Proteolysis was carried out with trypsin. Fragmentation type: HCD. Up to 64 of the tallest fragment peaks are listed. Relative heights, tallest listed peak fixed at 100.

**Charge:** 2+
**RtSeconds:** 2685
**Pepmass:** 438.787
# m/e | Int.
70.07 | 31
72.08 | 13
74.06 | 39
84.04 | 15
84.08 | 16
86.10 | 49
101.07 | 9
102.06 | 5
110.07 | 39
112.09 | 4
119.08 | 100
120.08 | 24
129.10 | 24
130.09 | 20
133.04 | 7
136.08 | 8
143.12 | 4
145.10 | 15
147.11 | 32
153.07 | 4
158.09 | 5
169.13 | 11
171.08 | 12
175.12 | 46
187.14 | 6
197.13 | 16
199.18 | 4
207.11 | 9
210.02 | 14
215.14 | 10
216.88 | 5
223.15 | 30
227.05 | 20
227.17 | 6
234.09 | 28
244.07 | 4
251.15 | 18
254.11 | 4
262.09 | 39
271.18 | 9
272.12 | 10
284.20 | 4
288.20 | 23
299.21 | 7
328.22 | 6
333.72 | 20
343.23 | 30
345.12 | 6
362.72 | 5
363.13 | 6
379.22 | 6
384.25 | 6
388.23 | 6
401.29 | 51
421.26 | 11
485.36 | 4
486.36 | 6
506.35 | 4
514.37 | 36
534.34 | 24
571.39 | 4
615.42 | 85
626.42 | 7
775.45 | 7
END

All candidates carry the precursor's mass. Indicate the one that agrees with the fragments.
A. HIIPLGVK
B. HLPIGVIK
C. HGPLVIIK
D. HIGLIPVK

The answer is D. The b and y ion matches total 3 for A, 3 for B, 1 for C and 6 for D.

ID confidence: high
What each peak is: 70.07 is imm. P, 72.08 is imm. V, 84.08 is imm. K-NH3, 86.10 is imm. L/I, 110.07 is imm. H, 129.10 is y1-H2O, 130.09 is y1-NH3, 147.11 is y1, 223.15 is a2, 251.15 is b2, 284.20 is int IGL, 343.23 is y3, 421.26 is b4, 506.35 is a5, 534.34 is b5, 626.42 is y6